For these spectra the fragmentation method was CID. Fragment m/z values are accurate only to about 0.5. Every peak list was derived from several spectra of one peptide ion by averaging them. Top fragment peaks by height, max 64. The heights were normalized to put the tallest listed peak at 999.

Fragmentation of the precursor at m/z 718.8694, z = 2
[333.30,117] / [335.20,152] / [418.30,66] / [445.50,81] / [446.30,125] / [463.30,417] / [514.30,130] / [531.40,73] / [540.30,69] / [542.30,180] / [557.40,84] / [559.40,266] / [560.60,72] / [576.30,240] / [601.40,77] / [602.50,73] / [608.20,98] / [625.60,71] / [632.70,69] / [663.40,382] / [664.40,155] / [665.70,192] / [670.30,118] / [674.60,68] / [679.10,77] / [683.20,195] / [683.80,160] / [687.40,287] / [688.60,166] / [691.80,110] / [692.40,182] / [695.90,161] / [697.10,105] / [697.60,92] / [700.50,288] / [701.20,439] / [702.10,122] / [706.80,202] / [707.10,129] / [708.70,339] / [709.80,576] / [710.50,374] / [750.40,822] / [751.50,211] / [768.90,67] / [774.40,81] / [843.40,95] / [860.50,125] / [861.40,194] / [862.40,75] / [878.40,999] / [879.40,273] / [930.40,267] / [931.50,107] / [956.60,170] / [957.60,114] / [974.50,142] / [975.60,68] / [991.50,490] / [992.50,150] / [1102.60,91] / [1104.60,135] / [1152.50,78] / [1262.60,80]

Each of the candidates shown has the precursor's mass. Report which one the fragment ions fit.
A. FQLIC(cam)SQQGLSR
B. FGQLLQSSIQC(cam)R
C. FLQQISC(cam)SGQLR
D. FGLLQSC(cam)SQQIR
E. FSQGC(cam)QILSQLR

FGQLLQSSIQC(cam)R, choice B.

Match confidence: very strong, 99%
Interpreted peaks: 335.20 y2 +C(cam)R, 463.30 y3 +Q, 576.30 y4 +I, 663.40 y5 +S, 750.40 y6 +S, 878.40 y7 +Q, 991.50 y8 +L, 1104.60 y9 +L, 333.30 b3 +FGQ, 446.30 b4 +L, 559.40 b5 +L, 687.40 b6 +Q, 774.40 b7 +S, 974.50 b9 +SI, 1102.60 b10 +Q, 1262.60 b11 +C(cam), 542.30 b5-NH3, 670.30 b6-NH3, 843.40 b8-H2O, 956.60 b9-H2O, 418.30 a4, 531.40 a5, 861.40 b8 or y7-NH3, 709.80 prec-H2O^2+, 560.60 b5 13C, 664.40 y5 13C, 688.60 b6 13C, 751.50 y6 13C, 879.40 y7 13C, 957.60 b9-H2O 13C, 975.60 b9 13C, 992.50 y8 13C